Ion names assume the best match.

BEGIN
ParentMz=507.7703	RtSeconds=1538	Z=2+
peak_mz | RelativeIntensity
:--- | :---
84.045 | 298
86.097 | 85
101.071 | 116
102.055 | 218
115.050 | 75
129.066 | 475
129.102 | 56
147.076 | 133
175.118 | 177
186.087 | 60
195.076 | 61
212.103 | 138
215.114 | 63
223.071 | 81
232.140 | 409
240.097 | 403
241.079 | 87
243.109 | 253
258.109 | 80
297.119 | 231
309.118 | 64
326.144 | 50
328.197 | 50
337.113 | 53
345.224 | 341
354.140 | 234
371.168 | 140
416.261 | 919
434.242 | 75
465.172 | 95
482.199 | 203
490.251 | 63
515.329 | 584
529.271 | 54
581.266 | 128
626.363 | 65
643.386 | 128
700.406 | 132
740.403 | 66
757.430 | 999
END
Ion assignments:
mz,ion
175.118,y1 +R
232.140,y2 +G
345.224,y3 +L
416.261,y4 +A
515.329,y5 +V
643.386,y6 +Q
700.406,y7 +G
757.430,y8 +G
258.109,b2 +EQ
215.114,y2-NH3
328.197,y3-NH3
626.363,y6-NH3
740.403,y8-NH3
240.097,b2-H2O
241.079,b2-NH3
297.119,b3-H2O
354.140,b4-H2O
482.199,b5-H2O
581.266,b6-H2O
102.055,a1
115.050,int(GG)
186.087,int(QG)
243.109,int(QGG)
371.168,int(QGGQ)
84.045,immonium E-H2O
86.097,immonium L/I
101.071,immonium Q
Putative IDs: {"EQGGQVALGR": "99%"}
PTMs: none
Mass error: +0.6 ppm
Bond coverage: 8 of 9
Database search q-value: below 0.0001
Precursor neutral mass: 1013.526 Da

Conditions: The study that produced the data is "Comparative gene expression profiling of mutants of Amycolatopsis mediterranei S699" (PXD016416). The sample was taken from Amycolatopsis mediterranei S699. Conditions of this sample: material: cells. The proteins underwent trypsin digestion. Acquisition instrument: Q Exactive.